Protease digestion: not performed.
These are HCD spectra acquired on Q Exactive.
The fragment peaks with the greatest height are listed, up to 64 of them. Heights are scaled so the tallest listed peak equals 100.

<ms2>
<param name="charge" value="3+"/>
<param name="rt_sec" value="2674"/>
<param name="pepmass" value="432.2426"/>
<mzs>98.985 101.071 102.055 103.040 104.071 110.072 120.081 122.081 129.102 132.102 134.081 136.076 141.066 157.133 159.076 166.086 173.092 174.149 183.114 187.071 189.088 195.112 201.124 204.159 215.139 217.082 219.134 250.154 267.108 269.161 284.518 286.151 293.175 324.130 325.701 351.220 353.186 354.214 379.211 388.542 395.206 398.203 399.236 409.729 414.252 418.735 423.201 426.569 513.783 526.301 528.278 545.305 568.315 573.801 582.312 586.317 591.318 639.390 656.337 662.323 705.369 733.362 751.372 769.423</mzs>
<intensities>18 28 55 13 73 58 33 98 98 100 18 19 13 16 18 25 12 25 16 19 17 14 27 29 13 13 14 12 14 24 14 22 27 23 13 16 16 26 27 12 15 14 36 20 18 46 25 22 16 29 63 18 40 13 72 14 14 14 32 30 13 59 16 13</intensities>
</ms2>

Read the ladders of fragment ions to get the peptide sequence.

Precursor: m/z 432.2426; charge: 3+; neutral mass: 1293.706 Da.

y-ion series, C-terminus onward, starting at 19.018 (water plus a proton):
y1 132.102: +113.084 = L/I
y2 269.161: +137.059 = H
y3 398.203: +129.042 = E
y4 526.301: +128.098 = K
From the final y ion to the whole peptide (MH+): 768.41 = an unresolved gap

b ions: N-terminus first, starting mass one proton (1.007):
b2 286.151: +285.144 = a gap that could be E + R, or V + W
b3 399.236: +113.085 = L/I
b4 528.278: +129.042 = E
b5 656.337: +128.059 = Q
b6 769.423: +113.086 = L/I

So far the sequence reads <gap 285.144>LEQLKEHL, with masses in place of the unread parts. Each L may be isoleucine.

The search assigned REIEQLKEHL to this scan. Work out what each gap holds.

Gap 285.144 -> RE (285.144)
Total: 1293.704 Da calculated, 1293.706 Da from the precursor.

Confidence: almost certain
Fragment matches: 132.102 -> y1+, 269.161 -> y2+, 398.203 -> y3+, 526.301 -> y4+, 286.151 -> b2+, 399.236 -> b3+, 528.278 -> b4+, 656.337 -> b5+, 769.423 -> b6+, 513.783 -> b8++, 582.312 -> b9++, 573.801 -> b9-NH3++, 426.569 -> p-NH3+++, 395.206 -> internal KEH, 101.071 -> immonium Q, 102.055 -> immonium E, 110.072 -> immonium H